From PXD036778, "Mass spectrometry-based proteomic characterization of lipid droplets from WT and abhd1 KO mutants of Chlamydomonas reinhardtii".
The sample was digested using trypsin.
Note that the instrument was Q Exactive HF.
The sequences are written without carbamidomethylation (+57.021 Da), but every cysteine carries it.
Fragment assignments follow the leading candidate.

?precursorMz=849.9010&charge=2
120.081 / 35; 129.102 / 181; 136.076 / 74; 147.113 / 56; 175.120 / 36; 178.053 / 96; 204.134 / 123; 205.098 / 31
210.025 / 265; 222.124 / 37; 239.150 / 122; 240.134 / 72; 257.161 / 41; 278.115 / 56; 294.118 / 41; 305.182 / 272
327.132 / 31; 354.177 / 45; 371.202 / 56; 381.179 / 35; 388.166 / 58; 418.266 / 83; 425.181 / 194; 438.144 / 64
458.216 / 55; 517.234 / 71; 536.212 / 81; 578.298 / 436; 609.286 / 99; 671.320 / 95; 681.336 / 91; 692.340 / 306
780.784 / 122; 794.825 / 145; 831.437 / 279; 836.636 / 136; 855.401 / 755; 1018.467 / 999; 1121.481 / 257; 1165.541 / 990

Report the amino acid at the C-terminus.
It is lysine (K).

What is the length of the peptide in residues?
Length: 13 residues.

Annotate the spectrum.
120.08 (imm(F)) | 129.10 (y1-H2O) | 136.08 (imm(Y)) | 147.11 (y1) | 204.13 (y2) | 239.15 (b2-H2O) | 240.13 (b2-NH3) | 257.16 (b2) | 278.12 (int NY) | 305.18 (y3) | 327.13 (int YY) | 354.18 (b3-NH3) | 371.20 (b3) | 388.17 (int NCL) | 418.27 (y4) | 425.18 (int NYF) | 438.14 (int YNC) | 578.30 (y5) | 681.34 (b5) | 692.34 (y6) | 855.40 (y7) | 1018.47 (y8) | 1165.54 (y9)

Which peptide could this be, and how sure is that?
KQNYFYYNCLTGK
Assignment confidence: very high

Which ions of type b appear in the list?
b2, b3 and b5.